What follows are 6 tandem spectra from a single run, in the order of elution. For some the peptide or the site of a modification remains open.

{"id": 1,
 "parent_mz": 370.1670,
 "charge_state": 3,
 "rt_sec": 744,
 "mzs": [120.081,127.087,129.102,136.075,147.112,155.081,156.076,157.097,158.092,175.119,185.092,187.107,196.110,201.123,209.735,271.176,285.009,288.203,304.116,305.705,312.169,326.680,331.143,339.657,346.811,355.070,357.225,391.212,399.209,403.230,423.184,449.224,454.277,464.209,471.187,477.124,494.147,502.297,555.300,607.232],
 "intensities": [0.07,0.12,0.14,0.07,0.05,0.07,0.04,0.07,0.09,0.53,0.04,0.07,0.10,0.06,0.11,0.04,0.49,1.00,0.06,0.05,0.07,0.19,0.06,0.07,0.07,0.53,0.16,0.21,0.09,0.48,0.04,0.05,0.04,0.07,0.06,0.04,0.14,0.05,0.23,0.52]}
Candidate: GPSSEAMHVGH
ID confidence: uncertain
Annotation: a2 at 127.087 | y3 at 312.169 | b2 at 155.081 | y4 at 449.224 | y1 at 156.076

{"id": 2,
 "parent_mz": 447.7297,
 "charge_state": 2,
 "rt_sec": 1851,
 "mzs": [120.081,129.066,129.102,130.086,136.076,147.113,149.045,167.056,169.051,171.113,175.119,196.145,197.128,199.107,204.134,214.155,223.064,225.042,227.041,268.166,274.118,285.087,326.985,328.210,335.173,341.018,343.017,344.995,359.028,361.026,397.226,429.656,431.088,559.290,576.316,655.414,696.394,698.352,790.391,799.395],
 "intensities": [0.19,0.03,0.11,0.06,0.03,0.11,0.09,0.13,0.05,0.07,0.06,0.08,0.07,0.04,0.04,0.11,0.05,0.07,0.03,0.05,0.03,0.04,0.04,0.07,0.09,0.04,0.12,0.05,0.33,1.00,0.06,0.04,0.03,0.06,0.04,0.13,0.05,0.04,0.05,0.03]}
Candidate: NGFQIGMK
ID confidence: favoured
Annotation: F immonium at 120.081 | y1-H2O at 129.102 | y1 at 147.113 | y3 at 335.173 | y5-NH3 at 559.290 | y1-NH3 at 130.086 | y5 at 576.316

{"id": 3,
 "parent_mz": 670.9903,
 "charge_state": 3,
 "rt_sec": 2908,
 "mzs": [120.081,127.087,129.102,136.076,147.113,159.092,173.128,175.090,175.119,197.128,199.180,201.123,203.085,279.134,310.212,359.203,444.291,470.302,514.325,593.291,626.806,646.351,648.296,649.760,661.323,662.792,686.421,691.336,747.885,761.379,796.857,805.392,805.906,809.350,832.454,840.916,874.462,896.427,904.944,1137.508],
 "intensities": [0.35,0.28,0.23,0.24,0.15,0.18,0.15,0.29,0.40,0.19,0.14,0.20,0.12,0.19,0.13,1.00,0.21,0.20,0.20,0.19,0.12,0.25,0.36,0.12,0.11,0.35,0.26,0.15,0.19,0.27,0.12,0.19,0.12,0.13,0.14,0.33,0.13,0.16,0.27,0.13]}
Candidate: no reliable match

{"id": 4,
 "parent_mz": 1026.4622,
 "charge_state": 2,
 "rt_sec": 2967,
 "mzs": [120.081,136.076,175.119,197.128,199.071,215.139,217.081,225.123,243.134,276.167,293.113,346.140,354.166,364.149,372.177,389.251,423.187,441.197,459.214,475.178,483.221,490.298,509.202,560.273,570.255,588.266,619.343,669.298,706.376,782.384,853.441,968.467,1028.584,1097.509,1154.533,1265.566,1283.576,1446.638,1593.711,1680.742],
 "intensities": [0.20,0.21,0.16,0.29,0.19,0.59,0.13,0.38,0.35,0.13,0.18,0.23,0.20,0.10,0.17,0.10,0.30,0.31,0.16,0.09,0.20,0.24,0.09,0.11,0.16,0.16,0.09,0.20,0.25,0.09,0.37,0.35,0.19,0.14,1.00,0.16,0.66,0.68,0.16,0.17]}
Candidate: EIESFYEGEDFSETLTR
ID confidence: secure
Annotation: y10 at 1154.533 | y12 at 1446.638 | y11 at 1283.576 | a2 at 215.139 | b2-H2O at 225.123 | y7 at 853.441 | y8 at 968.467 | b2 at 243.134 | b4-H2O at 441.197 | y6 at 706.376 | y4 at 490.298 | internal ESF-H2O at 346.140 | Y immonium at 136.076 | b3-H2O at 354.166 | F immonium at 120.081 | internal ES-H2O at 199.071 | internal YE at 293.113 | b3 at 372.177 | y14 at 1680.742 | y1 at 175.119 | y13 at 1593.711 | b5-H2O at 588.266 | y11-H2O at 1265.566 | y9 at 1097.509 | y2 at 276.167 | internal ES at 217.081 | y3 at 389.251 | internal ESF at 364.149 | y5 at 619.343

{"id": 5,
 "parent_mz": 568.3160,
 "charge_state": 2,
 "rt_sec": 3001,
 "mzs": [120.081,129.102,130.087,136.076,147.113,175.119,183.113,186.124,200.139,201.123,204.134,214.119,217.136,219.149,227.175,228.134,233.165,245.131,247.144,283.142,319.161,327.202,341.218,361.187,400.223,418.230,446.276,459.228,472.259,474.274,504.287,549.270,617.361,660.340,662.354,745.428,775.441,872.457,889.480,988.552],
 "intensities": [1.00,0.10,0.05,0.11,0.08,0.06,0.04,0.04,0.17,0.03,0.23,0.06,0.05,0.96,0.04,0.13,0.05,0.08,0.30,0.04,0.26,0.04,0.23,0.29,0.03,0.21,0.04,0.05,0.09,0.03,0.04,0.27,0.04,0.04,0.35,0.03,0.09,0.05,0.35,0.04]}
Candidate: FVNLGIEPPK plus a sodium ion in place of a proton (+21.982 Da), site not determined
ID confidence: probable
Annotation: F immonium at 120.081 | a2 at 219.149 | y6 at 662.354 | y8 at 889.480 | b2 at 247.144 | b3 at 361.187 | y3 at 341.218 | internal NL-CO at 200.139 | internal NL at 228.134 | y1-H2O at 129.102 | y7 at 775.441 | y1 at 147.113 | internal VN at 214.119 | y1-NH3 at 130.087 | y8-NH3 at 872.457 | a4 at 446.276 | y9 at 988.552 | internal VNL at 327.202 | internal VN-CO at 186.124 | b4 at 474.274

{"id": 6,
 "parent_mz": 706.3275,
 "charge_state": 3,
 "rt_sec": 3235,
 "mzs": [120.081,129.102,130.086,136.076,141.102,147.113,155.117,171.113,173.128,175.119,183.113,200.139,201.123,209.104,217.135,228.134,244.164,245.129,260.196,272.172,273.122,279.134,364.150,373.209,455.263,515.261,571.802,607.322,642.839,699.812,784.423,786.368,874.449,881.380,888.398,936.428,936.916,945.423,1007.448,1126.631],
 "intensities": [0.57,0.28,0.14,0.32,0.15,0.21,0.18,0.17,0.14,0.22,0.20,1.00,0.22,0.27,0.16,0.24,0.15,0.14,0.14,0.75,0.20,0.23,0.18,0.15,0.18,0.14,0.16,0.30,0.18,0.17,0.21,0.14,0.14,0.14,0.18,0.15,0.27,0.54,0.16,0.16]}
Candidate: unassigned

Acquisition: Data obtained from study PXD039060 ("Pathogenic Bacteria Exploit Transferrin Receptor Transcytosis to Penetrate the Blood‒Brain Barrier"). Taxonomy: Homo sapiens. Experimental condition: strain: HBMEC (human brain microvascular endothelial cells). Protease: trypsin. Fragmentation: HCD; instrument: Q Exactive HF.